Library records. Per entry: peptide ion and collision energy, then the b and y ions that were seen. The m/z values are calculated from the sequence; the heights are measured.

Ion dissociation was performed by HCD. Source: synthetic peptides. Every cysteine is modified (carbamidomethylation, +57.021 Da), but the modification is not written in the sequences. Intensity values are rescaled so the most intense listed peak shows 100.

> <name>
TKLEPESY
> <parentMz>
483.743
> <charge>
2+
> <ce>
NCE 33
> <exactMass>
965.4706
182.081: 100.00 y1
230.150: 24.00 b2
269.113: 60.99 y2
285.168: 3.00 b5++
343.234: 15.00 b3
349.690: 1.00 b6++
398.156: 3.00 y3
472.277: 42.99 b4
495.209: 37.01 y4
569.329: 6.00 b5
698.372: 16.00 b6
785.404: 9.00 b7
865.430: 2.00 y7
$$$$

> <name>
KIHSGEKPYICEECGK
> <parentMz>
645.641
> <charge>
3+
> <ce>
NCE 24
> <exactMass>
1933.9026
147.113: 11.29 y1
204.134: 8.06 y2
242.186: 14.52 b2
364.165: 14.52 y3
379.245: 22.58 b3
390.722: 11.29 b7++
391.644: 3.23 y6++
439.248: 6.45 b8++
448.186: 3.23 y7++
466.277: 8.06 b4
493.208: 9.68 y4
520.780: 19.35 b9++
577.322: 24.19 b10++
578.244: 58.07 y9++
622.250: 11.29 y5
642.292: 12.90 y10++
652.341: 8.06 b6
657.337: 6.45 b11++
706.813: 4.84 y11++
721.858: 8.06 b12++
735.324: 22.58 y12++
778.840: 77.40 y13++
780.436: 20.96 b7
782.281: 38.70 y6
786.380: 12.90 b13++
847.369: 100.00 y14++
866.395: 6.45 b14++
894.906: 9.68 b15++
895.365: 29.04 y7
903.911: 29.04 y15++
1058.428: 8.06 y8
1155.481: 22.58 y9
$$$$

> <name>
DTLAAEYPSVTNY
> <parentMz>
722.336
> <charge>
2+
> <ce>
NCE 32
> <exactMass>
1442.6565
182.081: 48.00 y1
217.082: 77.98 b2
296.124: 47.00 y2
330.166: 95.02 b3
397.172: 27.00 y3
401.203: 89.01 b4
472.240: 40.99 b5
583.272: 37.01 y5
601.283: 54.00 b6
680.325: 100.00 y6
764.346: 31.01 b7
843.388: 38.99 y7
$$$$

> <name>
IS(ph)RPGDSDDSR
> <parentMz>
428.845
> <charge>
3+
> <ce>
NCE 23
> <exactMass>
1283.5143
175.119: 3.00 y1
246.606: 1.00 y4++
262.151: 66.02 y2
281.090: 3.00 b2
290.122: 8.00 y5++
296.136: 3.00 b5++
353.650: 18.01 b6++
377.178: 20.00 y3
397.166: 4.00 b7++
424.673: 10.00 y8++
454.679: 7.00 b8++
492.205: 17.00 y4
502.723: 14.00 y9++
512.193: 21.00 b9++
555.709: 1.00 b10++
579.237: 21.00 y5
586.222: 100.00 y10++
694.264: 3.00 y6
751.285: 2.00 y7
848.338: 5.00 y8
$$$$

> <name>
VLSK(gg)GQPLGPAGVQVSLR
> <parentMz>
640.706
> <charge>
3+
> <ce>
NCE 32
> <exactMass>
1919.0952
175.119: 8.00 y1
213.160: 18.99 b2
288.203: 3.00 y2
300.192: 2.00 b3
364.208: 2.00 b6++
375.235: 15.00 y3
412.735: 3.00 b7++
463.775: 40.99 y9++
474.303: 18.01 y4
492.285: 14.00 y10++
542.330: 3.00 b4
597.354: 17.00 y12++
599.351: 2.00 b5
602.362: 45.00 y5
610.343: 2.00 b12++
701.430: 17.00 y6
727.410: 29.00 b6
758.452: 68.02 y7
824.462: 3.00 b7
829.489: 37.99 y8
854.479: 7.00 y16++
926.542: 60.01 y9
937.547: 10.00 b8
983.563: 100.00 y10
994.568: 12.00 b9
1096.647: 7.00 y11
1193.700: 27.00 y12
1378.780: 4.00 y14
$$$$

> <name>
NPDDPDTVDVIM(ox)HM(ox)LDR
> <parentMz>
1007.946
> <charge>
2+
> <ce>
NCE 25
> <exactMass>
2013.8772
175.119: 16.66 y1
212.103: 8.33 b2
442.157: 33.33 b4
654.237: 8.33 b6
687.324: 4.17 y5
787.371: 100.00 y13++
834.360: 12.50 y6
844.885: 41.67 y14++
854.353: 8.33 b8
902.398: 50.00 y15++
947.444: 8.33 y7
950.924: 29.17 y16++
969.380: 12.50 b9
1046.512: 8.33 y8
1068.448: 4.17 b10
1161.539: 12.50 y9
1260.608: 4.17 y10
1361.655: 8.33 y11
1573.735: 25.00 y13
1803.789: 4.17 y15
$$$$